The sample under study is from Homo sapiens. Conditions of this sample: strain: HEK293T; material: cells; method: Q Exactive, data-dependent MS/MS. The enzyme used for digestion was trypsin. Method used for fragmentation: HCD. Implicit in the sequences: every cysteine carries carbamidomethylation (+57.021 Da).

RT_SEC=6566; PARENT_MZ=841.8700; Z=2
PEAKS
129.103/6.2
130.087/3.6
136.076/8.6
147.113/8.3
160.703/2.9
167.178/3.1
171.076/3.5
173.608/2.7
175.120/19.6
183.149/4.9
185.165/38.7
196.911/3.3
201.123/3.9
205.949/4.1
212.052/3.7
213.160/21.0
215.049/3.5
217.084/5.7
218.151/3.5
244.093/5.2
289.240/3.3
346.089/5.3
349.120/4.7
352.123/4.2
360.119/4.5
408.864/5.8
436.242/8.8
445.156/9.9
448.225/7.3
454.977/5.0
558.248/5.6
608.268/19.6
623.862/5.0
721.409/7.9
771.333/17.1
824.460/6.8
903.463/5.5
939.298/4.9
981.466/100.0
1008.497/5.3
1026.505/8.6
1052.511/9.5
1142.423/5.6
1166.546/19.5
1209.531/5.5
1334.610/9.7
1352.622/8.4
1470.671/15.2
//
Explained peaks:
- y7, 981.47
- y4, 608.27
- y1, 175.12
- y9, 1166.55
- y5, 771.33
- y11-H2O, 1334.61
- y8, 1052.51
- imm(Y), 136.08
- y11, 1352.62
- y3, 448.23
- b2, 217.08
- internal EN, 244.09
Assignment: SENGENAPIYCICR, probability 0.99
Modifications: only the fixed ones; Elemental formula: C68H107N21O25S2; Calculated monoisotopic mass: 1681.7188 Da; Precursor error: +3.9 ppm; Explained intensity: 49%; Backbone bonds with an ion: 9 of 13; Protein's organism: Homo sapiens; Neutral mass: 1681.725 Da; Order taken from the database: S1-E2, G4-E5, P8-I9, I12-C13